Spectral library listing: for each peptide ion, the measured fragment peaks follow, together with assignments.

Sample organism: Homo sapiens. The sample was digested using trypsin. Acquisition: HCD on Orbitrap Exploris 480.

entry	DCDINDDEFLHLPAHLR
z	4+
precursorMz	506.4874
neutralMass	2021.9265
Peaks
    (120.081,56) (imm. F)
    (129.102,18)
    (130.065,14)
    (136.075,68)
    (143.118,19)
    (147.113,14)
    (159.091,35)
    (171.113,10)
    (173.038,11)
    (175.119,35) (y1)
    (185.055,13)
    (201.123,62)
    (219.044,21) (b2)
    (223.156,14)
    (228.469,68)
    (230.079,10)
    (251.150,25)
    (288.203,13) (y2)
    (297.180,11) (y5++)
    (312.176,10)
    (334.069,23) (b3)
    (422.251,15) (y7++)
    (432.231,12)
    (467.745,15)
    (524.268,12)
    (593.349,100) (y5)
    (596.309,11)
    (622.285,10)
    (649.350,15)
    (655.303,10)
    (694.368,13)
    (702.397,13)
    (706.437,32) (y6)
    (726.332,14)
    (764.375,19)
    (788.895,10) (y13++)
    (843.498,27) (y7)
    (864.463,10)
    (896.451,11)
    (934.482,15)
END
Est. probability: 99%

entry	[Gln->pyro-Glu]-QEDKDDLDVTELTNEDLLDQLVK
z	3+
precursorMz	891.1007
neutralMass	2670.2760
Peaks
    (129.102,33) (y1-H2O)
    (130.086,27) (y1-NH3)
    (136.076,14)
    (147.113,57) (y1)
    (213.088,12) (a2)
    (215.139,17) (LT internal)
    (216.098,22) (TN internal)
    (228.483,18)
    (231.097,22) (TE internal)
    (244.093,25) (NE internal)
    (246.181,28) (y2)
    (357.177,23) (LDQ internal)
    (359.266,16) (y3)
    (487.324,30) (y4)
    (562.740,43) (b10-H2O++)
    (571.744,16) (b10++)
    (599.228,24) (b5)
    (602.351,48) (y5)
    (627.257,18) (b11-H2O++)
    (714.252,30) (b6)
    (715.434,47) (y6)
    (827.338,37) (b7)
    (828.520,30) (y7)
    (924.347,15) (b8-H2O)
    (942.367,100) (b8)
    (943.550,47) (y8)
    (1013.437,13) (a9)
    (1023.427,15) (b9-H2O)
    (1041.432,51) (b9)
    (1072.590,33) (y9)
    (1124.475,36) (b10-H2O)
    (1142.483,18) (b10)
    (1169.605,14) (y10-NH3)
    (1186.631,49) (y10)
    (1253.514,20) (b11-H2O)
    (1270.659,18) (y11-NH3)
    (1271.523,47) (b11)
    (1287.678,52) (y11)
    (1384.622,12) (b12)
    (1400.753,14) (y12)
END
Est. probability: 99%

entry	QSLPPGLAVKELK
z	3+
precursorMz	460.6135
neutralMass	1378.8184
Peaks
    (120.081,26)
    (129.102,45) (y1-H2O)
    (130.086,5) (y1-NH3)
    (136.076,46)
    (147.113,8) (y1)
    (157.097,7)
    (159.113,100)
    (175.119,6)
    (185.092,9)
    (187.108,11)
    (260.197,7) (y2)
    (280.166,4)
    (283.144,12)
    (298.176,5)
    (311.174,5) (b3-H2O)
    (351.221,6) (y10+++)
    (371.228,4) (y3-H2O)
    (381.209,4)
    (399.223,7)
    (410.719,18)
    (450.282,9)
    (452.242,5)
    (477.802,15) (y9++)
    (517.329,7) (y4)
    (526.329,20) (y10++)
    (527.322,6)
    (562.297,9) (b6-H2O)
    (595.282,7)
    (609.826,5)
    (636.346,15)
    (640.312,4)
    (687.440,8) (y6)
    (692.335,12)
    (723.377,34)
    (736.401,6)
    (802.415,4)
    (820.430,51)
    (857.545,6) (y8)
    (921.476,5)
    (954.597,8) (y9)
END
Est. probability: 99%

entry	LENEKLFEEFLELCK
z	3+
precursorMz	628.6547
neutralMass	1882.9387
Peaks
    (120.081,99) (imm. F)
    (129.102,57) (y1-H2O)
    (133.086,100)
    (136.076,13)
    (147.113,22) (y1)
    (169.133,22)
    (175.120,8)
    (177.112,26)
    (187.144,57)
    (195.123,9)
    (197.128,11)
    (215.139,92) (a2)
    (217.136,10)
    (228.461,57)
    (228.493,12)
    (233.165,8)
    (239.149,10)
    (240.134,14)
    (243.134,33) (b2)
    (244.093,10) (EN internal)
    (250.121,21) (y2)
    (283.175,9)
    (287.146,10)
    (312.155,23)
    (328.221,20)
    (349.171,12)
    (363.207,19) (y3)
    (485.271,14) (NEKL internal)
    (492.248,21) (y4)
    (605.329,18) (y5)
    (752.405,21) (y6)
    (753.391,11)
    (867.379,11)
    (881.458,15) (y7)
    (950.438,11)
    (1010.479,18) (y8)
    (1014.446,9)
    (1015.443,9)
    (1157.544,25) (y9)
    (1270.629,19) (y10)
END
Est. probability: 99%